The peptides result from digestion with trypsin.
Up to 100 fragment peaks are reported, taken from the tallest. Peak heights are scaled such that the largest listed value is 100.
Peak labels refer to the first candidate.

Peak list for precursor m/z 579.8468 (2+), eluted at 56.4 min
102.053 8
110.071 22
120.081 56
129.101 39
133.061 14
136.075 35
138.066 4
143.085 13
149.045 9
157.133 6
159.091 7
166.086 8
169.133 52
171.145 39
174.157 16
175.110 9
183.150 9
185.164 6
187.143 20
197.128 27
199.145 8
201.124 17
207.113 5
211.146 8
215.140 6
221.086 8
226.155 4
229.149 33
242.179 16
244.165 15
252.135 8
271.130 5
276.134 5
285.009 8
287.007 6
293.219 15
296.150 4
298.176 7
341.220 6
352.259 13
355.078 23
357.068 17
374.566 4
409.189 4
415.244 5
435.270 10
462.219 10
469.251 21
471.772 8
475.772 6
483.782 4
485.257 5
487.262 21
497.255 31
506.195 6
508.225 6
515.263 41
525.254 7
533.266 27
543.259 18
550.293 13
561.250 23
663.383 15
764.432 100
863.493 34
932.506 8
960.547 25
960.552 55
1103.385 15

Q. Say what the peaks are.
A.
y3 +IFR: 435.270
y4 +D: 550.293
y5 +I: 663.383
y6 +T: 764.432
y7 +V: 863.493
y8 +P: 960.552
b2 +VV: 199.145
y4-NH3: 533.266
y8-H2O++: 471.772
internal-PVT: 298.176
F immonium: 120.081

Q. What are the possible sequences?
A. VVPVTIDIFR
Conf.: confident, 99%